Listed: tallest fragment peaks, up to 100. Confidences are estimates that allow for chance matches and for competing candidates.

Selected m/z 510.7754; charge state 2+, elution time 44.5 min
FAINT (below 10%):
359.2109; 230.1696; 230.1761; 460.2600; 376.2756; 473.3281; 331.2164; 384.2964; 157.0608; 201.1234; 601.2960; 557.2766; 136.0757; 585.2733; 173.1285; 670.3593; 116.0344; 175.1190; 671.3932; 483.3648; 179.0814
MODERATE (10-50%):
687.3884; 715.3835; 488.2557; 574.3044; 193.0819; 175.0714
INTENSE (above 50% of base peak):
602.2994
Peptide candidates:
#1 [TMT6plex]-EENLISS (favoured, 75%)
#2 [TMT6plex]-EENLLSS (outside chance, 10%)
#3 [TMT6plex]-EENILSS (outside chance, 10%)
Mass alone cannot separate the I and L versions.
Precursor neutral mass: 1019.536 Da
Peak labels for the leading candidate: 173.1285: internal IS-CO, 175.0714: y2-H2O, 193.0819: y2, 201.1234: internal IS, 230.1696: cleaved tag, 331.2164: a1, 359.2109: b1, 460.2600: a2, 488.2557: b2, 574.3044: a3, 585.2733: b3-NH3, 602.2994: b3, 687.3884: a4, 715.3835: b4

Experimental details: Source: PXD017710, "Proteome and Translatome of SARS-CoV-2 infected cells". Taxon: Homo sapiens. Recorded for this sample: run type: fraction series; material: cells; fraction: 1. The peptides result from digestion with trypsin. How were the spectra acquired? On Q Exactive HF, using HCD.